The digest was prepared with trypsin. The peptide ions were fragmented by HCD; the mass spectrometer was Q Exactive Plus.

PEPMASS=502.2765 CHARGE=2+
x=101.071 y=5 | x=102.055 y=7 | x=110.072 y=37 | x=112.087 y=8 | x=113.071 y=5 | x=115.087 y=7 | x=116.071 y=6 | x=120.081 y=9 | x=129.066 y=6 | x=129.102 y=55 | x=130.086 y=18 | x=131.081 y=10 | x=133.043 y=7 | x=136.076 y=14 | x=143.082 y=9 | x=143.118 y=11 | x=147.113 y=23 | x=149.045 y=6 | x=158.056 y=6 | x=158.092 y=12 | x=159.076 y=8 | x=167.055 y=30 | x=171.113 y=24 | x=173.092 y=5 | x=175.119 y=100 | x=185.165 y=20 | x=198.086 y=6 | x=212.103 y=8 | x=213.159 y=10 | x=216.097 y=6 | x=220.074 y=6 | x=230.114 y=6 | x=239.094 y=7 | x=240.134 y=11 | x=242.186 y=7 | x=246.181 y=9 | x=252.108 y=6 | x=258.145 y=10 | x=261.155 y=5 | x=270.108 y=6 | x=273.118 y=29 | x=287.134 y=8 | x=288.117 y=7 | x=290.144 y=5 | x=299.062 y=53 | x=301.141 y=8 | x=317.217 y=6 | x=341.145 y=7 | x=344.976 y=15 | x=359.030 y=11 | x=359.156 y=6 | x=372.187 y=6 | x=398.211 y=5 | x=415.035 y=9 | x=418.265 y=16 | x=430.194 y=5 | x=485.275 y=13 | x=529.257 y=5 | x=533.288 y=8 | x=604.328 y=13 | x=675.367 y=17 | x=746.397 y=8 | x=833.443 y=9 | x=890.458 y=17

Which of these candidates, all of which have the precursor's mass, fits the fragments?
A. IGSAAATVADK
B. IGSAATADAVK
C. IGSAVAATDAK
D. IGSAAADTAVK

D, namely IGSAAADTAVK. In terms of matched b and y ions, the counts are 9 for A, 10 for B, 7 for C and 12 for D.

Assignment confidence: 99%
Peak annotations:
| m/z | ion |
|---|---|
| 129.102 | y1-H2O |
| 171.113 | b2 |
| 147.113 | y1 |
| 130.086 | y1-NH3 |
| 675.367 | y7 |
| 890.458 | y10 |
| 418.265 | y4 |
| 604.328 | y6 |
| 143.118 | a2 |
| 240.134 | b3-H2O |
| 258.145 | b3 |
| 246.181 | y2 |
| 833.443 | y9 |
| 746.397 | y8 |
| 533.288 | y5 |
| 287.134 | internal-GSAA |
| 212.103 | internal-SAA-H2O |
| 288.117 | internal-ADT |
| 230.114 | internal-SAA |
| 198.086 | internal-GSA-H2O |
| 317.217 | y3 |
| 359.156 | internal-AADT |
| 270.108 | internal-ADT-H2O |
| 216.097 | internal-GSA |